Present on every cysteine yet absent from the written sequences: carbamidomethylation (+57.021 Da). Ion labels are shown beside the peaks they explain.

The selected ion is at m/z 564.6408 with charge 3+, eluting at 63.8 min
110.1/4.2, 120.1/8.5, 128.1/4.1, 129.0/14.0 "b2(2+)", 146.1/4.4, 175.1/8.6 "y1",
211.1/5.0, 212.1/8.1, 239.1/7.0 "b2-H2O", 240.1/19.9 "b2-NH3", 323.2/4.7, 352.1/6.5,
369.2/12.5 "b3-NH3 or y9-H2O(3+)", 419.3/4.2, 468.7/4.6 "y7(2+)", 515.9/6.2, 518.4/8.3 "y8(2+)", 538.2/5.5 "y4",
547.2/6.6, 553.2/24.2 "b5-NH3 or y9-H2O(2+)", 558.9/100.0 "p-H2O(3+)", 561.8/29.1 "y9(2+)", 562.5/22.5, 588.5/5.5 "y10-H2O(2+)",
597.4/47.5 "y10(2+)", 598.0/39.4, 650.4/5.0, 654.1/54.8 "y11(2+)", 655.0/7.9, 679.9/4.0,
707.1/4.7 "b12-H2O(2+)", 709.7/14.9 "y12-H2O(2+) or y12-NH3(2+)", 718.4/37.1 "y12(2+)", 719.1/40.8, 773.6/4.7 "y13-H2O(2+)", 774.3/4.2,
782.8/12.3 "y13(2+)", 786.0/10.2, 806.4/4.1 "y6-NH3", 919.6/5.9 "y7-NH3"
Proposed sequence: QQELASVLREYLSR
Confidence: very high
PTMs: none
Elemental formula: C73H122N22O24
Monoisotopic mass: 1690.9002 Da
Precursor error: +0.2 ppm
Intensity explained: 68%
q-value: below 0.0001
Source protein: Pre-B-cell leukemia transcription factor-interacting protein 1 (Pbxip1, Q3TVI8)
Protein positions: 608-621
Protein's organism: Mus musculus
Precursor neutral mass: 1690.901 Da
Order not fixed by the main ion series: L8-E10, Y11-S13

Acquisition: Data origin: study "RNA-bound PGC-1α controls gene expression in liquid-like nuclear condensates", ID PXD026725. The sample was prepared from Mus musculus. Digestion was done with trypsin. Low-resolution MS/MS; allow 0.5 m/z on fragment masses.